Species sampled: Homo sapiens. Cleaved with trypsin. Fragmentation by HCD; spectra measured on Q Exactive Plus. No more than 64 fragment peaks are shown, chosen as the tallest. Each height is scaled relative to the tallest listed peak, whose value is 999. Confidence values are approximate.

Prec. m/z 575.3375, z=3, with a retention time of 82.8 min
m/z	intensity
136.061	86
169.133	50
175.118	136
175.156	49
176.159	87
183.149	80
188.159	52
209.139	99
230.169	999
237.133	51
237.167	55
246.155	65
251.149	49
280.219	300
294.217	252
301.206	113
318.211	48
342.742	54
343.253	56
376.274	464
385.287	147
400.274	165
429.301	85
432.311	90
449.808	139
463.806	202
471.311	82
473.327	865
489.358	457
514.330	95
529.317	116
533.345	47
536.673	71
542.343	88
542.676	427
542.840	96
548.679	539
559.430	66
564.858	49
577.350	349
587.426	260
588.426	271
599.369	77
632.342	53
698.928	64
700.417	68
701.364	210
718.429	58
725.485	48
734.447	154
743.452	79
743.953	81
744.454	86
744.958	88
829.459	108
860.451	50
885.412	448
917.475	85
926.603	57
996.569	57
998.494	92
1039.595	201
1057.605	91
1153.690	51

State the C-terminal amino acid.
K, lysine.

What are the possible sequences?
(+229.16)-K(+229.16)PIETGS(+79.97)PK(+229.16)
Conf.: 99%

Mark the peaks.
y(1) +K(+229.16): 376.274
y(2) +P: 473.327
y(2)++: 237.167
b(1) +(+229.16)-K(+229.16): 587.426
b(1)++: 294.217
b(2)++ +P: 342.742
b(4) +IE: 926.603
b(4)++: 463.806
b(5)++ +T: 514.330
b(6)++ +G: 542.840
y(3)-H3PO4: 542.343
y(4)-H3PO4: 599.369
y(5)-H3PO4: 700.417
y(6)-H3PO4: 829.459
y(8)-H3PO4: 1039.595
b(7)-H3PO4: 1153.690
b(7)-H3PO4++: 577.350
a(1): 559.430
precursor-H3PO4+++: 542.676
whole tag: 230.169

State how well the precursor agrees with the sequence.
Error in ppm: +1.0 (calculated m/z 575.3369).